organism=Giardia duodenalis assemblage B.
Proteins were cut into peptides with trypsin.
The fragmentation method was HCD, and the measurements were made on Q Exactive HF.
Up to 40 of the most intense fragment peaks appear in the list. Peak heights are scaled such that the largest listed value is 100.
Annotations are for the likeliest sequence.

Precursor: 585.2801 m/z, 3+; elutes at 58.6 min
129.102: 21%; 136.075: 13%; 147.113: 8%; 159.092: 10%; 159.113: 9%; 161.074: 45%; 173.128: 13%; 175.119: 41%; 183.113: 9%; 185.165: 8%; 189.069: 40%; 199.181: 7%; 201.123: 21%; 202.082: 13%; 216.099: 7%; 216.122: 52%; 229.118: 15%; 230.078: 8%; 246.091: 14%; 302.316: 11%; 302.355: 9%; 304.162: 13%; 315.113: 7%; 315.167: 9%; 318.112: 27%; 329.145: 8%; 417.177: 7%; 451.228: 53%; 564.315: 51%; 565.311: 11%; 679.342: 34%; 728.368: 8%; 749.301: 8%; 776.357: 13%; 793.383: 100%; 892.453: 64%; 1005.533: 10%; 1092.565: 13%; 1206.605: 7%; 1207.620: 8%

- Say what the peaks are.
  175.119: y1+; 304.162: y2+; 451.228: y3+; 564.315: y4+; 679.342: y5+; 793.383: y6+; 892.453: y7+; 1005.533: y8+; 1092.565: y9+; 1206.605: y10+; 189.069: b2+; 318.112: b3+; 417.177: b4+; 749.301: b7+; 776.357: y6-NH3+; 161.074: a2+; 173.128: internal SL-CO; 183.113: internal SL-H2O; 201.123: internal SL; 202.082: internal NS; 229.118: internal EV; 230.078: internal ND; 246.091: internal MN; 315.167: internal NSL; 329.145: internal VND

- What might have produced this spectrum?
  GMEVMNSLVNDLFER
Estimated confidence: almost certain

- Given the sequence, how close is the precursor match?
  Calc. m/z 585.2798, error +0.6 ppm.

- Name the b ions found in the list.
  b2, b3, b4 and b7.

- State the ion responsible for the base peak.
  m/z 793.383 = y6+; the last 6 residues (NDLFER), charge 1+.